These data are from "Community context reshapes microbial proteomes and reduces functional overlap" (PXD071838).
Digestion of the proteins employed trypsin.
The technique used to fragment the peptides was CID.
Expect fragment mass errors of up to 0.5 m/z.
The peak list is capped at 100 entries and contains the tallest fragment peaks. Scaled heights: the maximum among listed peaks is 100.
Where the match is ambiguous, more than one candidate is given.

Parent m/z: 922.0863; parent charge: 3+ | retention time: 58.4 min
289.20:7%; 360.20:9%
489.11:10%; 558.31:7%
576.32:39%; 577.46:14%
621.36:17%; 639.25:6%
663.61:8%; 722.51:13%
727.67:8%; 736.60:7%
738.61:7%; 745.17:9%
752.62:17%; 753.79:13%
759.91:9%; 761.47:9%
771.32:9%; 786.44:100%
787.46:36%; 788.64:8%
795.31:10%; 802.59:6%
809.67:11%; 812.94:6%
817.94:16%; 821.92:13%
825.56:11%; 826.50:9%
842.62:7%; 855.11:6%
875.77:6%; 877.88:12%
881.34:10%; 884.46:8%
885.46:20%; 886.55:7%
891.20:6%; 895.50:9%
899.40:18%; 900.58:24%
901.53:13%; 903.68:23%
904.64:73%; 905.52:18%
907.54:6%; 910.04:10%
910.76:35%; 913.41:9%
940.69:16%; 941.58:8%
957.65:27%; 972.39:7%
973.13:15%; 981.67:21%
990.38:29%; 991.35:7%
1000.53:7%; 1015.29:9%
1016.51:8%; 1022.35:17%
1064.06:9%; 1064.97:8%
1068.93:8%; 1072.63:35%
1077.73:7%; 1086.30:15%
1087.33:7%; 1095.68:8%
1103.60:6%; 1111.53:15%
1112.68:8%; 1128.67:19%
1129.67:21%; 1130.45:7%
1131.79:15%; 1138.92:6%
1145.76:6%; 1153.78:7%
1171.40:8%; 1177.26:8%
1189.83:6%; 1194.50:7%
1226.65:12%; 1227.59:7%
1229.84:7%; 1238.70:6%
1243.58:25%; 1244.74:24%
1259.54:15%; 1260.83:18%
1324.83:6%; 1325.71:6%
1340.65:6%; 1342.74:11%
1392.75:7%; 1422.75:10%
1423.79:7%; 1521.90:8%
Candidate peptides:
1) DKYTITYMDGAYVDGNGNPISEANR | 99%
Chemical formula: C118H178N32O43S | Monoisotopic mass: 2763.2446 Da | Share of listed intensity explained: 47% | Bond coverage: 13 of 24 | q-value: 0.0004 | From protein: Listeria/Bacterioides repeat-containing protein (SAMN02745229_03511, A0A1M6DFM6) | Position in protein: 1097-1121 | Observed mass: 2763.237 Da
Peak annotations:
289.20 y2
360.20 y3
558.31 y5-H2O
576.32 y5
577.46 y5 13C
621.36 b5
722.51 b6
761.47 b13²⁺
786.44 y7
787.46 y7 13C
885.46 b7
886.55 b7 13C
895.50 b16-H2O²⁺
900.58 y8
901.53 y8 13C
904.64 b16²⁺
940.69 y18²⁺
957.65 y9
1022.35 y19²⁺
1072.63 y20²⁺
1111.53 y11-NH3
1112.68 y11-NH3 13C
1128.67 y11
1238.70 b23²⁺
1243.58 y12
1244.74 y12 13C
1259.54 b11
1342.74 y13
1422.75 b12
1423.79 b12 13C